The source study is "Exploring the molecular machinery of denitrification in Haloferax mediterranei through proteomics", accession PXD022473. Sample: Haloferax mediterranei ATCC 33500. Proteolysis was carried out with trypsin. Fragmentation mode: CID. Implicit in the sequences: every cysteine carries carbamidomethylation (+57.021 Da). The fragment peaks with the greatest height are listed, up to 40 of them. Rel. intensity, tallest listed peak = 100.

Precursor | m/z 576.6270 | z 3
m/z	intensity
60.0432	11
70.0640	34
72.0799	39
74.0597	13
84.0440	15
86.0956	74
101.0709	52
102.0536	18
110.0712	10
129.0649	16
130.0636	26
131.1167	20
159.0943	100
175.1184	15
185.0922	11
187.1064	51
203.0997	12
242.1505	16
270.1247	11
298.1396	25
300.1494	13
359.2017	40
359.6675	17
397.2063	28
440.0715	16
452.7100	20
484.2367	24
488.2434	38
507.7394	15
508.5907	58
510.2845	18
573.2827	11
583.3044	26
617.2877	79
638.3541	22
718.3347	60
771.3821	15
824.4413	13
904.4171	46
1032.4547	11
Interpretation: VSPEAVLQWTEEPSR
Confidence: 0.99
Other candidates: none close
Intensity explained: 80%
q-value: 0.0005
Source protein: Extracellular solute-binding protein (rbsB-2, I3R826)
Neutral mass: 1726.859 Da
Residues whose order the peaks leave open: V1-S2, P3-A5, P13-S14
Interpreted peaks: imm(W) 159.0943; y5 617.2877; imm(L/I) 86.0956; y6 718.3347; imm(Q) 101.0709; b2 187.1064; y7 904.4171; y3 359.2017; imm(V) 72.0799; y4 488.2434; imm(P) 70.0640; int PEAV 397.2063; b6 583.3044; int PEA 298.1396; b5 484.2367; y7 2+ 452.7100; imm(E) 102.0536; y6 2+ 359.6675; int LQ 242.1505; y8-H2O 2+ 507.7394; imm(E-H2O) 84.0440; y13 2+ 771.3821; y1 175.1184; b8 824.4413; imm(T) 74.0597; int SP 185.0922; y8 1032.4547; imm(S) 60.0432; y9 2+ 573.2827